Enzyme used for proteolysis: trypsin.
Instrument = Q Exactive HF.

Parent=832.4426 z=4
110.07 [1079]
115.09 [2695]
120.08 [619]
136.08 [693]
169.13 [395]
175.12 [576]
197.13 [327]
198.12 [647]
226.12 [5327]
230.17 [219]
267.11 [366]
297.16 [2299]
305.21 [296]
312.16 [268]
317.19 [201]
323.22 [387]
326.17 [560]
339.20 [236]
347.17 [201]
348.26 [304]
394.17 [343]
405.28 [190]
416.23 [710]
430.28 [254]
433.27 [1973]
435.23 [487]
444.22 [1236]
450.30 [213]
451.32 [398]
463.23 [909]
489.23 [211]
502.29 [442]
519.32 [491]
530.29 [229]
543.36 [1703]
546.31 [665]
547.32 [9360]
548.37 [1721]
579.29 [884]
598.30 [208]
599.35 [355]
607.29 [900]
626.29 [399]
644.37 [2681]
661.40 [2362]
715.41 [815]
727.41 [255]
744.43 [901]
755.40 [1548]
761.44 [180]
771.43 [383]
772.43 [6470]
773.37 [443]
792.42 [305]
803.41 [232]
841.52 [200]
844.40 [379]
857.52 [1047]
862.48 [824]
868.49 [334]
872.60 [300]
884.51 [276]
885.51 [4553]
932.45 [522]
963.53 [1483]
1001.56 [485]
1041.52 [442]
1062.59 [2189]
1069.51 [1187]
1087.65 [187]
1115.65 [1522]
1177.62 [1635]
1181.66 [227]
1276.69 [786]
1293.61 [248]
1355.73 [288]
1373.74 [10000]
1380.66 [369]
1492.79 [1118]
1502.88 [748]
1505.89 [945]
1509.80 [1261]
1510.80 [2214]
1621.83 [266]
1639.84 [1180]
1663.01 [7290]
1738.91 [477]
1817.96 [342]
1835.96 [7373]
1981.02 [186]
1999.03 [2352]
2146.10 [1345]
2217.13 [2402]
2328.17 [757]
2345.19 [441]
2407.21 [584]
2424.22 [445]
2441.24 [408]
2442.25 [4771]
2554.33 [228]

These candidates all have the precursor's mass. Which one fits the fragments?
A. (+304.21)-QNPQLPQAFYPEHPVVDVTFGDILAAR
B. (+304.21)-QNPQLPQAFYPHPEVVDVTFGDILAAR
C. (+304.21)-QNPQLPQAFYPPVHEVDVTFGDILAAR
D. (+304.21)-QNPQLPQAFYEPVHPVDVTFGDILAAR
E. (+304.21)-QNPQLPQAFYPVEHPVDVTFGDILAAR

E

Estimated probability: 0.99
Interpreted peaks: 1373.74 y13+, 547.32 b2+, 1835.96 y17+, 772.43 b4+, 226.12 internal-PQ, 2442.25 y22+, 885.51 b5+, 644.37 b3+, 2217.13 y20+, 1999.03 y18+, 297.16 internal-PQA, 1510.80 y14+, 1062.59 y10+, 433.27 b1+, 543.36 y5+, 1177.62 y11+, 755.40 b4-NH3+, 963.53 y9+, 2146.10 y19+, 444.22 internal-PQAF, 1639.84 y15+, 1492.79 y14-H2O+, 110.07 imm(H), 857.52 a5+, 463.23 internal-PVEH, 744.43 a4+, 607.29 internal-PQAFY, 862.48 y8+, 715.41 y7+, 1276.69 y12+, 2328.17 y21-NH3+, 136.08 imm(Y), 198.12 internal-PQ-CO, 120.08 imm(F), 175.12 y1+, 326.17 internal-PVE, 519.32 a2+, 1738.91 y16+, 2424.22 y22-H2O+, 2345.19 y21+, 169.13 internal-PV-CO, 267.11 internal-EH, 1817.96 y17-H2O+, 868.49 b5-NH3+, 197.13 internal-PV, 305.21 intact tag, 1355.73 y13-H2O+, 312.16 internal-PVD, 1621.83 y15-H2O+, 430.28 y4+, 339.20 internal-PQL, 530.29 b2-NH3+, 1181.66 b8+, 489.23 internal-YPVE, 317.19 y3+, 347.17 internal-QAF, 405.28 a1+, 1981.02 y18-H2O+